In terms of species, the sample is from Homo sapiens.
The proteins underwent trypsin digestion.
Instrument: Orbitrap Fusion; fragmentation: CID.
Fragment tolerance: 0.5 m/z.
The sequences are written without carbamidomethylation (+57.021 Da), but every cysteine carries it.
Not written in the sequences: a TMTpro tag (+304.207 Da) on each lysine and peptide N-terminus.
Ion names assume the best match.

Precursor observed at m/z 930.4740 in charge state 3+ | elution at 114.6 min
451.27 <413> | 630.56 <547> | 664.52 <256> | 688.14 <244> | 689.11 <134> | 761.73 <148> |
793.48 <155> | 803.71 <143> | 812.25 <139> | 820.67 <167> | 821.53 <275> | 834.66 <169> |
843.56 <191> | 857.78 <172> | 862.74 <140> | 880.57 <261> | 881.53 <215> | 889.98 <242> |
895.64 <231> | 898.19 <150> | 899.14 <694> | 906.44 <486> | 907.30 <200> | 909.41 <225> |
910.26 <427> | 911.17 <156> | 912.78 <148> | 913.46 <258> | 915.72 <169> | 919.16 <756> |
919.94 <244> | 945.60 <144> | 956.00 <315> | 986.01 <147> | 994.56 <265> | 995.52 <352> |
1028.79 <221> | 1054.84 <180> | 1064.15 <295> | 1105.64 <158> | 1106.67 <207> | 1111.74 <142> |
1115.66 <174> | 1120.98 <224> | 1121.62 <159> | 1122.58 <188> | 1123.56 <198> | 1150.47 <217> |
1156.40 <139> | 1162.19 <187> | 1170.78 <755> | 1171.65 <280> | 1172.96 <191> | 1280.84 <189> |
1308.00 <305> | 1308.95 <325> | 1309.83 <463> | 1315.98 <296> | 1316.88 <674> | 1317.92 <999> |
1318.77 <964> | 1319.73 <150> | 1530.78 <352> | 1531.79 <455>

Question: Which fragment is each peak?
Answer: 451.27: y(1) | 664.52: y(3) | 793.48: y(4) | 880.57: y(5) | 994.56: y(6) | 1122.58: y(7) | 630.56: y(8)^2+ | 688.14: y(9)^2+ | 761.73: y(10)^2+ | 812.25: y(11)^2+ | 862.74: y(12)^2+ | 821.53: b(4) | 1530.78: b(10) | 834.66: b(11)^2+ | 1105.64: y(7)-NH3 | 919.16: y(13)-H2O^2+ | 1111.74: b(16)-H2O^2+

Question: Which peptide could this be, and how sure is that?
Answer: QQFLNMTTFDHQNSENVK, probability 99%